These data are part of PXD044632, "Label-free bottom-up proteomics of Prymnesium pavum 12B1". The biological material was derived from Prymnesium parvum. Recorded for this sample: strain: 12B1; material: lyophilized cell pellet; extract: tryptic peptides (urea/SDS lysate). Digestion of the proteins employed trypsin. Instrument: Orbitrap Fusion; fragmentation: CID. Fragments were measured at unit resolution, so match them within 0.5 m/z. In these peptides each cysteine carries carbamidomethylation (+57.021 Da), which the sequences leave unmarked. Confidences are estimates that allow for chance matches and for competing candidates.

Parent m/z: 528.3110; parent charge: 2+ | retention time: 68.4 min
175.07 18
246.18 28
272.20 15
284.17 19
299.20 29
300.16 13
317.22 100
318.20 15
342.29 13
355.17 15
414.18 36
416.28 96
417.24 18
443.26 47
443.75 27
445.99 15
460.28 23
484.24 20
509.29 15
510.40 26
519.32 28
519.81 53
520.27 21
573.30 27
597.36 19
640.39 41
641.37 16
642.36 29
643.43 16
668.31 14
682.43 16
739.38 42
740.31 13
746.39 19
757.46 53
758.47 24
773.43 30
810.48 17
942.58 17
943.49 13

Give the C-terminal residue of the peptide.
Arginine (R)

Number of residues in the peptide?
10 residues long.

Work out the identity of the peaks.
{"175.07": "y1 +R", "246.18": "y2 +A", "317.22": "y3 +A", "416.28": "y4 +V", "642.36": "y6 +LL", "757.46": "y7 +D", "443.26": "y8^2+ +Q", "942.58": "y9 +G", "299.20": "b3 +IGQ", "414.18": "b4 +D", "640.39": "b6 +LL", "739.38": "b7 +V", "810.48": "b8 +A", "509.29": "b5-H2O", "519.32": "precursor-H2O^2+", "417.24": "y4 isotope", "641.37": "b6 isotope", "643.43": "y6 isotope", "740.31": "b7 isotope", "758.47": "y7 isotope", "943.49": "y9 isotope"}

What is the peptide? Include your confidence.
* IGQDLLVAAR (very high)

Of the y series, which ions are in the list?
y1, y2, y3, y4, y6, y7, y8 and y9.